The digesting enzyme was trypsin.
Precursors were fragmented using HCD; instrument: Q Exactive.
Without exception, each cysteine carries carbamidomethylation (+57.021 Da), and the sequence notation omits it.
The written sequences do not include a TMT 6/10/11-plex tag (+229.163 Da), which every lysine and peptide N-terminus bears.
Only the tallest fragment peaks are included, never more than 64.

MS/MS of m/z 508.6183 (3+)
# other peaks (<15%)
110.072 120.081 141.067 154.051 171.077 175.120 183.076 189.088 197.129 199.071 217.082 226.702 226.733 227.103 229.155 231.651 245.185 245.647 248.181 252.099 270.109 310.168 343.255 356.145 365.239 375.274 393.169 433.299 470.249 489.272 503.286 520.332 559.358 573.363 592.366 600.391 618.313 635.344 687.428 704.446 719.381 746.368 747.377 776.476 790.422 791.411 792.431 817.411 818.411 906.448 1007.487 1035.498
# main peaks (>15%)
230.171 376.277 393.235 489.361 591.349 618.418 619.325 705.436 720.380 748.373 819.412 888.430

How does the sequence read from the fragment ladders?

A neutral mass of 1522.833 Da follows from the precursor at m/z 508.6183 with charge 3+.

y ions in order from the C-terminus, measured from water plus a proton (19.018):
y1 376.277: +357.259 = K(+229.16)
y2 489.361: +113.084 = L/I
y4 705.436: +216.075 = a gap (could be D + T, or E + S, in either order)
y5 776.476: +71.040 = A
From the last y ion to the whole peptide (MH+): 747.36 = an unread stretch

Reading from the N-terminal end, the b series starts at a proton (1.007):
b1 393.235: +392.228 = Y with the terminal +229.16
b3 619.325: +226.090 = a gap (could be E + P, in either order)
b4 748.373: +129.048 = E
b5 819.412: +71.039 = A
b6 906.448: +87.036 = S
What is left from the last b ion to MH+ less water: 599.38 = an unread stretch

Given the precursor mass, the b ion at 906.448 and the y ion at 489.361 break bonds that are 129.04 apart: E

These singly charged ions give only part of the sequence: Y<226.090>EASELK. L is written for L/I.

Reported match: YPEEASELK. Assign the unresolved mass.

PE accounts for the 226.090 gap (calc. 226.095).
Calculated mass 1522.828 Da; observed 1522.833 Da.

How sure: 0.90
Fragment matches: 376.277 [y1], 489.361 [y2], 393.235 [b1], 748.373 [b4], 619.325 [b3], 230.171 [whole tag], 705.436 [y4], 819.412 [b5], 720.380 [a4], 888.430 [b6-H2O], 217.082 [internal SE], 189.088 [internal SE-CO], 365.239 [a1], 199.071 [internal SE-H2O], 600.391 [y3-H2O], 791.411 [a5], 906.448 [b6], 776.476 [y5], 245.185 [y2²⁺], 227.103 [internal PE], 687.428 [y4-H2O], 356.145 [internal PEE]